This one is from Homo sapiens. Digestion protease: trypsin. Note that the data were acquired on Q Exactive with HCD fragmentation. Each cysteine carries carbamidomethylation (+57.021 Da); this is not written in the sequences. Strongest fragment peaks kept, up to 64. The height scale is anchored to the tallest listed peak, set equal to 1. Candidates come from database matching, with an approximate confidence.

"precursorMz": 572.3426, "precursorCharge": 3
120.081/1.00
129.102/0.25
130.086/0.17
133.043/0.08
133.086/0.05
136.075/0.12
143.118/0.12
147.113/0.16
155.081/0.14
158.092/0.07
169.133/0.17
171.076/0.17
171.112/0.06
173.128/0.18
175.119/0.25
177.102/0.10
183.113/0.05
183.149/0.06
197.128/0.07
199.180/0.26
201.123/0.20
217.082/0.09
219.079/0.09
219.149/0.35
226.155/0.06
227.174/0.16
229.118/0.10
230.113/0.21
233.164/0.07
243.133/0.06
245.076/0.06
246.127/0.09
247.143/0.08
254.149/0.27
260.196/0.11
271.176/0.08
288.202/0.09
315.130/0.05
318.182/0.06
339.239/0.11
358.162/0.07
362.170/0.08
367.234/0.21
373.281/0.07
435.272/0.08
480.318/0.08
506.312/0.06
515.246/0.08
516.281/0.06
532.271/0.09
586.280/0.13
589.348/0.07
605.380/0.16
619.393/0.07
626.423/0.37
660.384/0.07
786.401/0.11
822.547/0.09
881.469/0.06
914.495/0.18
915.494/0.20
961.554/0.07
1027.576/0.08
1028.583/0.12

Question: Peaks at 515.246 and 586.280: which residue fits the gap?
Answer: A difference of 71.034 is observed; it matches alanine (A), residue mass 71.037.

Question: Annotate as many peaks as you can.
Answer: 147.113 y1 +K | 260.196 y2 +L | 373.281 y3 +L | 626.423 y6 +PGV | 822.547 y8 +PV | 201.123 b2 +SL | 515.246 b5 +AQD | 586.280 b6 +A | 129.102 y1-H2O | 130.086 y1-NH3 | 183.113 b2-H2O | 254.149 b3-H2O | 173.128 a2 | 315.130 int(AQD) | 367.234 int(PGVL) | 480.318 int(PGVLL)

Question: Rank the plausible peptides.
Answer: SLAQDAPPLPVPGVLLK (99%)

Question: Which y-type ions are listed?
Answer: y1, y2, y3, y6 and y8.

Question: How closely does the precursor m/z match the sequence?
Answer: A theoretical m/z of 572.3416 puts the error at +1.8 ppm.

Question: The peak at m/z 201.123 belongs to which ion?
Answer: m/z 201.123 = b2; the first 2 residues (SL), charge 1+.